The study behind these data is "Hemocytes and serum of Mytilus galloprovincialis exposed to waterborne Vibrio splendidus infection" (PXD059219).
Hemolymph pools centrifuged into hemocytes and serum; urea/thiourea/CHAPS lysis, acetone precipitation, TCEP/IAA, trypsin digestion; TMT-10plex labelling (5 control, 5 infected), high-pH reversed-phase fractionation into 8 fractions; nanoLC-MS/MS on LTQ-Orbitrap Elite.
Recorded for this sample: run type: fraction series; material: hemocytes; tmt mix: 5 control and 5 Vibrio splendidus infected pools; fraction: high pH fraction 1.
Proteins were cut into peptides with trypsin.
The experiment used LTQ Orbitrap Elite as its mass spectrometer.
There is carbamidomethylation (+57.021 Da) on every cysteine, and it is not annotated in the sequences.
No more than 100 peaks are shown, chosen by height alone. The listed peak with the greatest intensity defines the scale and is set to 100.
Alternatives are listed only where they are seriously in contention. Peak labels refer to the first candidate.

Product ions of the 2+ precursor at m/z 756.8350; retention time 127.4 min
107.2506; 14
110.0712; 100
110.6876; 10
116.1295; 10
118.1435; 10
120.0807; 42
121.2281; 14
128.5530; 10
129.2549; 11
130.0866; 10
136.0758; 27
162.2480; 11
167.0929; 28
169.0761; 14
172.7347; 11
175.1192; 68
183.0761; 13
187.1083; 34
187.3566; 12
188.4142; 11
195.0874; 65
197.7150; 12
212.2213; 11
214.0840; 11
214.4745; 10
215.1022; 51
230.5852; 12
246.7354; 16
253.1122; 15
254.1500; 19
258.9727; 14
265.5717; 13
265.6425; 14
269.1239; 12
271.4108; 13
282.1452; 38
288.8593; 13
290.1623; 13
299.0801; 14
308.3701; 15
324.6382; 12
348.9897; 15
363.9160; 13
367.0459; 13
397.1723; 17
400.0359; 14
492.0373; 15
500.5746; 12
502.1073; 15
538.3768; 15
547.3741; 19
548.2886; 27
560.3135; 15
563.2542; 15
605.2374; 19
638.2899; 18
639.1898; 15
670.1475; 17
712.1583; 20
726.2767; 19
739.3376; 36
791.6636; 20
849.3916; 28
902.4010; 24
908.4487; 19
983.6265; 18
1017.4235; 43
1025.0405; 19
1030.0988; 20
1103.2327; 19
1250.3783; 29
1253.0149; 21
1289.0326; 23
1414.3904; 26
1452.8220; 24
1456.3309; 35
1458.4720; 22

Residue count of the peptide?
14 residues long.

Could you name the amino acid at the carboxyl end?
R = arginine.

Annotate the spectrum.
175.1192 → y1 +R
638.2899 → y6
739.3376 → y7 +T
902.4010 → y8 +Y
1017.4235 → y9 +D
183.0761 → b2 +(pyro)-QA
282.1452 → b3 +V
397.1723 → b4 +D
563.2542 → y5-H2O
254.1500 → a3
120.0807 → Imm-F
136.0758 → Imm-Y

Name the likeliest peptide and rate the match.
(pyro)-QAVDVDYTGSGFDR
Match confidence: 0.99

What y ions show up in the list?
y1, y6, y7, y8 and y9.

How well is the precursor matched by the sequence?
The error is +1.7 ppm relative to the theoretical m/z of 756.8337.

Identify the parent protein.
Uncharacterized protein (MGAL_10B079475, A0A8B6GZT6), residues 138 to 151.